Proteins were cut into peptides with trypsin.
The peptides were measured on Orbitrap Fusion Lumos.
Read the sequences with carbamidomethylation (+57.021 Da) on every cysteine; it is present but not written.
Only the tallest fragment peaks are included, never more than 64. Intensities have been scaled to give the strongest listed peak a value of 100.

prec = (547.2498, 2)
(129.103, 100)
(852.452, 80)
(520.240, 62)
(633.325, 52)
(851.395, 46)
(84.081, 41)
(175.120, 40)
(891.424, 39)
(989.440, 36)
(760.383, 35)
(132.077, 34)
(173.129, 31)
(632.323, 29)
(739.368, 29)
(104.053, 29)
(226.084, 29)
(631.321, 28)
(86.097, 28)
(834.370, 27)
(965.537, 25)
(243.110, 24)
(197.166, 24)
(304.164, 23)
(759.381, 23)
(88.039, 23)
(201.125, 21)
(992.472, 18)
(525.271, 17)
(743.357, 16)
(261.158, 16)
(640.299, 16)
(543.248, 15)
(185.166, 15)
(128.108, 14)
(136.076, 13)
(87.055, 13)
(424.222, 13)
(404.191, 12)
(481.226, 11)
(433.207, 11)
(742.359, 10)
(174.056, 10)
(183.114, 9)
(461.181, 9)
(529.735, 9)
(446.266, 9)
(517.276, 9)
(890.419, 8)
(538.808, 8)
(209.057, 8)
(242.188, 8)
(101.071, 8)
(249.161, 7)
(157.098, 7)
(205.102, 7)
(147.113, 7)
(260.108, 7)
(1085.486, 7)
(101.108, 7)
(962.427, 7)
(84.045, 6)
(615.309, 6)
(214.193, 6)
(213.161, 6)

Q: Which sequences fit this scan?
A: NQW[Dioxidation]LSEER (confidence 90%)

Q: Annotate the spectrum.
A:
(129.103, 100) unassigned
(852.452, 80) unassigned
(520.240, 62) y4
(633.325, 52) y5
(851.395, 46) y6
(84.081, 41) unassigned
(175.120, 40) y1
(891.424, 39) unassigned
(989.440, 36) unassigned
(760.383, 35) unassigned
(132.077, 34) unassigned
(173.129, 31) unassigned
(632.323, 29) unassigned
(739.368, 29) unassigned
(104.053, 29) unassigned
(226.084, 29) b2-NH3
(631.321, 28) unassigned
(86.097, 28) immonium L/I
(834.370, 27) y6-NH3
(965.537, 25) unassigned
(243.110, 24) b2
(197.166, 24) unassigned
(304.164, 23) y2
(759.381, 23) unassigned
(88.039, 23) unassigned
(201.125, 21) unassigned
(992.472, 18) unassigned
(525.271, 17) unassigned
(743.357, 16) unassigned
(261.158, 16) unassigned
(640.299, 16) unassigned
(543.248, 15) unassigned
(185.166, 15) unassigned
(128.108, 14) unassigned
(136.076, 13) unassigned
(87.055, 13) a1
(424.222, 13) unassigned
(404.191, 12) unassigned
(481.226, 11) y7-H2O(2+)
(433.207, 11) y3
(742.359, 10) unassigned
(174.056, 10) unassigned
(183.114, 9) unassigned
(461.181, 9) b3
(529.735, 9) unassigned
(446.266, 9) unassigned
(517.276, 9) unassigned
(890.419, 8) unassigned
(538.808, 8) unassigned
(209.057, 8) unassigned
(242.188, 8) unassigned
(101.071, 8) immonium Q
(249.161, 7) unassigned
(157.098, 7) unassigned
(205.102, 7) unassigned
(147.113, 7) unassigned
(260.108, 7) unassigned
(1085.486, 7) unassigned
(101.108, 7) unassigned
(962.427, 7) y7-NH3
(84.045, 6) immonium E-H2O
(615.309, 6) y5-H2O
(214.193, 6) unassigned
(213.161, 6) unassigned

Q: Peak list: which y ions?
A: y1, y2, y3, y4, y5 and y6.

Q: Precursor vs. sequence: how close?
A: m/z calculated: 547.2491. Resulting error: +1.3 ppm.